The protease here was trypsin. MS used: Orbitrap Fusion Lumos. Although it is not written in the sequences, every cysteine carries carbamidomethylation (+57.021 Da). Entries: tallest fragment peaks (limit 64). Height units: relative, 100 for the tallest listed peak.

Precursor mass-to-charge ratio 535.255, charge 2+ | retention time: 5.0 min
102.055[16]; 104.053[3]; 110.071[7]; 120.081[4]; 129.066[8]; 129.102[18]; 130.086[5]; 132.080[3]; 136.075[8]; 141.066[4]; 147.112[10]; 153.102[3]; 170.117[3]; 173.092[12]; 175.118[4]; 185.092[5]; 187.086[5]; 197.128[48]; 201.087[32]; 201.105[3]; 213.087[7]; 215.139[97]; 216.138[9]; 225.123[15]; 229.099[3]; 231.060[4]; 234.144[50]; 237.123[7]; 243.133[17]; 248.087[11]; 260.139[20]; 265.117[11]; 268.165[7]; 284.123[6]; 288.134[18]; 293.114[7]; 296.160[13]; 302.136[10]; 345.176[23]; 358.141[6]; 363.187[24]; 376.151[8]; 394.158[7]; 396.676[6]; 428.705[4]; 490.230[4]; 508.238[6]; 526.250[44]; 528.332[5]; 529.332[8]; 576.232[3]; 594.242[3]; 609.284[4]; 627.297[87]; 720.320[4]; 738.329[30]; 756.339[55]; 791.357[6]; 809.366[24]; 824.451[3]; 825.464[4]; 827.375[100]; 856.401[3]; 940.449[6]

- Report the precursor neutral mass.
  Neutral mass: 1068.495 Da; formula: (m/z − 1.00728) × 2.

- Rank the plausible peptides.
  ELAETYESK (99%)

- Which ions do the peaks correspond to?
  y1 147.112
y2 234.144
y3 363.187
y4 526.250
y5 627.297
y6 756.339
y7 827.375
b2 243.133
y1-H2O 129.102
y1-NH3 130.086
y3-H2O 345.176
y4-H2O 508.238
y5-H2O 609.284
y6-H2O 738.329
y7-H2O 809.366
b2-H2O 225.123
b3-H2O 296.160
a1 102.055
a2 215.139
int. AE-CO 173.092
int. AE 201.087
int. TY-CO 237.123
int. TY 265.117
int. AET-H2O 284.123
int. YE 293.114
int. AET 302.136
int. ETY-H2O 376.151
int. ETY 394.158
imm(Y) 136.075

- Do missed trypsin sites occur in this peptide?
  Zero missed sites.

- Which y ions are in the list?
  y1, y2, y3, y4, y5, y6 and y7.